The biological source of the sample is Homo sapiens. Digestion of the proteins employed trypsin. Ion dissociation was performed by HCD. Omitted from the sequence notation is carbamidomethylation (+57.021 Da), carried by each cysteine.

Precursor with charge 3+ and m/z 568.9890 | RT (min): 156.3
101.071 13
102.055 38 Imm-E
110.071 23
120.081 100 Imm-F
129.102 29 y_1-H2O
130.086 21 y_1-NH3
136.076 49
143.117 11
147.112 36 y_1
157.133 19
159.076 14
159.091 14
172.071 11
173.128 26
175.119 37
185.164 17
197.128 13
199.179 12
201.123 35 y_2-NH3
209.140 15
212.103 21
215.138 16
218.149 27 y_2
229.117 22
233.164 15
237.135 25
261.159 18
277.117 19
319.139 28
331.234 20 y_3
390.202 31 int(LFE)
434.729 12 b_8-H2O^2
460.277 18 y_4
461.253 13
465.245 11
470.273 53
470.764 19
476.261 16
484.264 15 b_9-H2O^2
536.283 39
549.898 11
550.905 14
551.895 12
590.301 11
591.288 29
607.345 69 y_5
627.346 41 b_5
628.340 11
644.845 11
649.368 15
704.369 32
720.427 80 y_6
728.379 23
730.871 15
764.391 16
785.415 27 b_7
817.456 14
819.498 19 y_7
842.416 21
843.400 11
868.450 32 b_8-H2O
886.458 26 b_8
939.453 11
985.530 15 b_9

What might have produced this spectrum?
  IRDLETGTVLFEIAK (confidence 0.99)

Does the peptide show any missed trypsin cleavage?
Total missed: 1 (after R2).

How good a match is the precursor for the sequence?
That is an error of -0.4 ppm, since the calculated m/z is 568.9892.